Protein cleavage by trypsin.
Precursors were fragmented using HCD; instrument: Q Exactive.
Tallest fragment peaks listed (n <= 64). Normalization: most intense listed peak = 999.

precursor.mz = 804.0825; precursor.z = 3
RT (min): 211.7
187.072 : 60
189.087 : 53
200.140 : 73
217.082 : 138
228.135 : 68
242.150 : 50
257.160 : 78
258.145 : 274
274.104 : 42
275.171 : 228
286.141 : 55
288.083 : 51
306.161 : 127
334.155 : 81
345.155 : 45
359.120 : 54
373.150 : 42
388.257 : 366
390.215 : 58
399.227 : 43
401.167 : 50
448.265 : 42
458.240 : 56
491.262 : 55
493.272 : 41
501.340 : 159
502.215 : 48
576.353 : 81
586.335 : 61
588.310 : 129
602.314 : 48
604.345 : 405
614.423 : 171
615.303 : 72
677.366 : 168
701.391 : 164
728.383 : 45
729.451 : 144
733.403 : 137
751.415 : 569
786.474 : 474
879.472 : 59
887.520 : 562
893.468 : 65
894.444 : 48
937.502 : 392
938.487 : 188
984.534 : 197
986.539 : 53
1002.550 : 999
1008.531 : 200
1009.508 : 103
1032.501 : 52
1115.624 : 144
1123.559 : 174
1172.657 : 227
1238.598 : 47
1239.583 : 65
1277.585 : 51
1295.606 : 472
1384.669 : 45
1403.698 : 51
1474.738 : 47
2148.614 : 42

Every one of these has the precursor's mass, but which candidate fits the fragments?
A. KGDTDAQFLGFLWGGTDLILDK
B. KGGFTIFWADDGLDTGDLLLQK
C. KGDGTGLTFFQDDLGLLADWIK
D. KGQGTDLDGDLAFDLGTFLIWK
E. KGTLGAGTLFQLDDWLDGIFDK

Which one? B, KGGFTIFWADDGLDTGDLLLQK. Matching the b and y ions to the spectrum gives 0 for A, 19 for B, 0 for C, 0 for D and 0 for E.

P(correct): 99%
Ion assignments:
y2 +QK: 275.171
y3 +L: 388.257
y4 +L: 501.340
y5 +L: 614.423
y6 +D: 729.451
y7 +G: 786.474
y8 +T: 887.520
y9 +D: 1002.550
y10 +L: 1115.624
y11 +G: 1172.657
b4: 390.215
b5 +T: 491.262
b6 +I: 604.345
b7 +F: 751.415
b8 +W: 937.502
b9 +A: 1008.531
b10 +D: 1123.559
b11 +D: 1238.598
b12 +G: 1295.606
y2-H2O: 257.160
y2-NH3: 258.145
y9-H2O: 984.534
b6-H2O: 586.335
b7-H2O: 733.403
b12-H2O: 1277.585
a6: 576.353
int. AD: 187.072
int. DT-CO: 189.087
int. DT: 217.082
int. LQ: 242.150
int. DTG: 274.104
int. DGL: 286.141
int. DDG: 288.083
int. FW-CO: 306.161
int. FW: 334.155
int. ADDG: 359.120
int. WAD: 373.150
int. GDLL: 399.227
int. DDGL: 401.167